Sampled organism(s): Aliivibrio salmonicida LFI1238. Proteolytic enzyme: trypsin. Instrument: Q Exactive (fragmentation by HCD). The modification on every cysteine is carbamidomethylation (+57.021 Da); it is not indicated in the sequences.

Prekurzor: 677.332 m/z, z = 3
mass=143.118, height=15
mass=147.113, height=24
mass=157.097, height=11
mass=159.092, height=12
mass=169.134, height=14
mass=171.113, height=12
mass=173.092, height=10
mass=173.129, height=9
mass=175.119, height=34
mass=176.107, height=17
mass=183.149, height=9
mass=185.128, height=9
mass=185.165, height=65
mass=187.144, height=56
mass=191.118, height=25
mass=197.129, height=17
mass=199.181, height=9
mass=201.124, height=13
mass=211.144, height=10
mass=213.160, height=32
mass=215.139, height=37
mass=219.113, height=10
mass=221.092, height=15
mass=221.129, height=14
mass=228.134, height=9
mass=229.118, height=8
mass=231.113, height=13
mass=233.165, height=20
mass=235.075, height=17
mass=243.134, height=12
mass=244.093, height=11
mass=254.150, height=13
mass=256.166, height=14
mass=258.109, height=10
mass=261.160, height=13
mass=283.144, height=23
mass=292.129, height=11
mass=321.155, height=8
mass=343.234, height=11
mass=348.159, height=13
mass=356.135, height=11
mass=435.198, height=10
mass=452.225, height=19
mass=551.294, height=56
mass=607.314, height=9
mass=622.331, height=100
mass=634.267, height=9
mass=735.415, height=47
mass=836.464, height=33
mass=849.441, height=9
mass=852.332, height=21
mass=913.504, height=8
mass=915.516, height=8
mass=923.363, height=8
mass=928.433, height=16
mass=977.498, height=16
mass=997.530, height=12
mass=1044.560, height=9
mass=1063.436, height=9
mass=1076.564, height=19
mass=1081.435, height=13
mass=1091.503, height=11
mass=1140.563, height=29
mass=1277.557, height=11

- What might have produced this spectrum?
  AFYDHW[Dioxidation]ATGLTLAVNYR - probable

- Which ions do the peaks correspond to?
  159.092 = immonium W, 175.119 = y1, 191.118 = a2, 219.113 = b2, 321.155 = y2-NH3, 435.198 = y3-NH3, 452.225 = y3, 551.294 = y4, 622.331 = y5, 634.267 = b5, 735.415 = y6, 836.464 = y7, 852.332 = b6, 923.363 = b7, 928.433 = b16++, 1063.436 = b9-H2O, 1081.435 = b9, 1277.557 = b11-H2O

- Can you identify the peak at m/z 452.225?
  It is y3 at m/z 452.225: the last 3 residues (NYR), charge 1+.

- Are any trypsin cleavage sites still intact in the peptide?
  No site was missed.

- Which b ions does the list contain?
  b2, b5, b6, b7, b9 and b16.